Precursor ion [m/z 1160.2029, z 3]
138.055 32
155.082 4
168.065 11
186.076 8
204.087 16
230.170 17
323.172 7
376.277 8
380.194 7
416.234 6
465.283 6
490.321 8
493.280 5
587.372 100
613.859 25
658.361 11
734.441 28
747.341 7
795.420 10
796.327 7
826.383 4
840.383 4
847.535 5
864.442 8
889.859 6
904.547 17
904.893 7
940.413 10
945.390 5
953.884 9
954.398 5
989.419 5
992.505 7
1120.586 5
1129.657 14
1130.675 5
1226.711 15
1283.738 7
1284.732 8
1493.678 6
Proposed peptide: [+229.1629]-GELEHS[+79.9663]QQEEDGEEAM[+15.9949]AGPPQGLFPGGK[+229.1629]
Conf.: 99%
Modifications: a TMT 6/10/11-plex tag on the N-terminus, phosphorylation on S6, oxidation on M16 and a TMT 6/10/11-plex tag on K28
Chemical formula: C139[13C]8H227N36[15N]2O55PS
Precursor mass error: +1.9 ppm
Share of listed intensity explained: 75%
Bonds covered: 13 of 27
Protein match: Chromogranin-A (Chga, P10354)
Location: 307-334
Neutral mass: 3477.587 Da
Ion assignments: 376.277 y1, 490.321 y3, 587.372 y4, 734.441 y5, 904.547 y7, 1129.657 y9, 1226.711 y10, 613.859 y10^2, 1283.738 y11, 416.234 b2, 658.361 b4, 795.420 b5, 796.327 b11^2, 953.884 b14^2, 864.442 b6-H3PO4, 992.505 b7-H3PO4, 1493.678 b11-H3PO4, 747.341 b11-H3PO4^2, 904.893 b14-H3PO4^2, 940.413 b15-H3PO4^2, 155.082 int GP, 323.172 int PPQ, 380.194 int LEH, 493.280 int PPQGL, 230.170 whole tag, 1284.732 y11 iso1

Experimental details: The sample comes from Rattus norvegicus. Sample details: strain: INS-1E; material: cell lysate; medium: Krebs-Ringer bicarbonate HEPES buffer; extract: TiO2 phosphopeptide-enriched; multiplexed conditions: high glucose 16.7 mM and low glucose 2.5 mM at 5, 30 and 60 min. enzyme=trypsin. Spectra were acquired on LTQ Orbitrap Elite.